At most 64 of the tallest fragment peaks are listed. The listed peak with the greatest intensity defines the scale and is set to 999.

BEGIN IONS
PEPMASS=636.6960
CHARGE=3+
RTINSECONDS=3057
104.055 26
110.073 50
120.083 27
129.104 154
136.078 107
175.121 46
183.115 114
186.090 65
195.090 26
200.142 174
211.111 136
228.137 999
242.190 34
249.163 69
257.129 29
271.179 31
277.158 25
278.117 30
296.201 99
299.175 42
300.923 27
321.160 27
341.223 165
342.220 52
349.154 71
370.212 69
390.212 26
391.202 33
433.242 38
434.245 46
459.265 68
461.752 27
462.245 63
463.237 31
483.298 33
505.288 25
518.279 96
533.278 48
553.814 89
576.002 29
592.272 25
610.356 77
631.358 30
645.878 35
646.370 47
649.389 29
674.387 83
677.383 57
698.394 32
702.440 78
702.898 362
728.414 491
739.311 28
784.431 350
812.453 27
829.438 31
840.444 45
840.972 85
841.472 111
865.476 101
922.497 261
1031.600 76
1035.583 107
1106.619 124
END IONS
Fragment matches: y1 at 175.12, y4 at 390.21, y6 at 518.28, y7 at 631.36, y8 at 728.41, y9 at 865.48, y9++ at 433.24, y10 at 922.50, y10++ at 461.75, y11 at 1035.58, y12 at 1106.62, y12++ at 553.81, y13++ at 610.36, y14++ at 645.88, y15++ at 674.39, y16++ at 702.90, y17++ at 784.43, y18++ at 840.97, b2 at 228.14, b3 at 341.22, b2-NH3 at 211.11, a2 at 200.14, int(GGA) at 186.09, int(GH) at 195.09, int(IY-CO) at 249.16, int(IY) at 277.16, int(YGG) at 278.12, int(GGAI) at 299.18, int(YGGA) at 349.15, int(NIY) at 391.20, immonium H at 110.07, immonium Y at 136.08, y18++ isotope at 841.47
Suggested sequence: LNIYGGAIALGHPIGASGAR, probability 0.99
Chemical formula: C85H138N26O24
Theoretical neutral mass: 1907.0377 Da
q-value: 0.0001
From protein: acetyl-CoA C-acetyltransferase (RAK27_11095, A0AAW9K0D9)
Position in protein: 334-353
Species: Carnobacterium maltaromaticum

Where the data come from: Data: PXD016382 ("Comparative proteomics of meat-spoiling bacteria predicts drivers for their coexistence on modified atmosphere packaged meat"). Conditions of this sample: material: bacterial cells; medium: meat simulation medium; time: exponential growth phase. Cleaved with trypsin. Fragment spectra were generated by HCD and measured on Q Exactive HF-X.